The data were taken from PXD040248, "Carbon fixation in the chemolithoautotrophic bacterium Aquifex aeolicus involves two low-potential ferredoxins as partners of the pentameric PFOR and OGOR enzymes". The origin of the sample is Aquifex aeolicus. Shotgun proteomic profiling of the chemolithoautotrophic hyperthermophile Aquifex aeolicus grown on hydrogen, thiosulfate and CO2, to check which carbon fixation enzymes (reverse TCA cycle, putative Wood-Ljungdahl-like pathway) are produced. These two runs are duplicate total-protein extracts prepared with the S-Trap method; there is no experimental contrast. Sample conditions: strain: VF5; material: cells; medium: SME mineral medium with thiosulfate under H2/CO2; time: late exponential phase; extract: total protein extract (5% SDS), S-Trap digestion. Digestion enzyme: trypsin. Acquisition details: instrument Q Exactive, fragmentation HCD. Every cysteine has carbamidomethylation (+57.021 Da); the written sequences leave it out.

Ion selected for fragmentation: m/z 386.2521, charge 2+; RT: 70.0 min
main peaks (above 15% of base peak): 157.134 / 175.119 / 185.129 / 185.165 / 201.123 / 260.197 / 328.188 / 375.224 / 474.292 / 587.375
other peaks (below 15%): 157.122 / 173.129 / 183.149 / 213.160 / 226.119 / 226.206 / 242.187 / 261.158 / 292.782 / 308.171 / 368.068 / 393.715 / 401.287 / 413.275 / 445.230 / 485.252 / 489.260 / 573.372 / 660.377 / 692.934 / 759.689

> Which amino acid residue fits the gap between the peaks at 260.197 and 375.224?
Difference 115.027, in line with aspartate (D) (residue mass 115.027).

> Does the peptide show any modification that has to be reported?
Modifications to report: none.

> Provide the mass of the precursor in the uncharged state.
From (m/z − 1.00728) × 2 we get 770.490 Da.

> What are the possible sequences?
- AIIVDLK - confident, 98%

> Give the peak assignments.
260.20 -> y2; 375.22 -> y3; 474.29 -> y4; 587.38 -> y5; 185.13 -> b2; 242.19 -> y2-H2O; 157.13 -> a2; 185.17 -> internal IV-CO; 213.16 -> internal IV; 328.19 -> internal IVD

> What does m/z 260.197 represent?
The ion y2 gives the peak at m/z 260.197; it corresponds to the last 2 residues (LK), charge 1+.

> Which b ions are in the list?
b2.

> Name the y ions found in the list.
y2, y3, y4 and y5.

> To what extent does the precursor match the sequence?
The computed m/z is 386.2524; the error is therefore -0.7 ppm.